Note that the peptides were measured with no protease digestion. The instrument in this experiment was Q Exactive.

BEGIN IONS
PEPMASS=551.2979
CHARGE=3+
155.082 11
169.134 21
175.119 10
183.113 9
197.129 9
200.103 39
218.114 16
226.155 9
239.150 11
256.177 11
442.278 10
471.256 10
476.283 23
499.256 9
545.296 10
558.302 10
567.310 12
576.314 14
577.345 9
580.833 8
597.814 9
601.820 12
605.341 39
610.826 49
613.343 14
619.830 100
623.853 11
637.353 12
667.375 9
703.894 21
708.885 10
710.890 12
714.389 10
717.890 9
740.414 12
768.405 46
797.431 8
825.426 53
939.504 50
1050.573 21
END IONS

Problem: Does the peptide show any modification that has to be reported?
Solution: No, none to report.

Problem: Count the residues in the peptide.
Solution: Its length is 15 residues.

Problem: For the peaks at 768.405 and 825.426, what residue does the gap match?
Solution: The interval measures 57.021 and matches glycine (G), residue mass 57.021.

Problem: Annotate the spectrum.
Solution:
* 218.114 = y2 +QA
* 256.177 = b2 +VR
* 442.278 = b4 +VS
* 605.341 = b5 +Y
* 768.405 = b6 +Y
* 825.426 = b7 +G
* 1050.573 = b9 +PK
* 576.314 = b10++ +T
* 619.830 = b11++ +S
* 717.890 = b13++ +PV
* 200.103 = y2-H2O
* 239.150 = b2-NH3
* 567.310 = b10-H2O++
* 610.826 = b11-H2O++
* 708.885 = b13-H2O++
* 577.345 = a5
* 740.414 = a6
* 797.431 = a7
* 545.296 = precursor-H2O+++
* 155.082 = internal-GP
* 169.134 = internal-PV-CO
* 197.129 = internal-PV
* 226.155 = internal-PK

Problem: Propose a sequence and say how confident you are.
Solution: VRVSYYGPKTSPVQA (99%)

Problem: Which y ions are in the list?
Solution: y2.

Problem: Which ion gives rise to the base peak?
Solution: The m/z 619.830 peak is b11++, meaning the first 11 residues (VRVSYYGPKTS), charge 2+.

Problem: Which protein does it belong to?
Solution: Protein-arginine deiminase type-4 (Padi4, Q9Z183, Mus musculus), residues 92 to 106.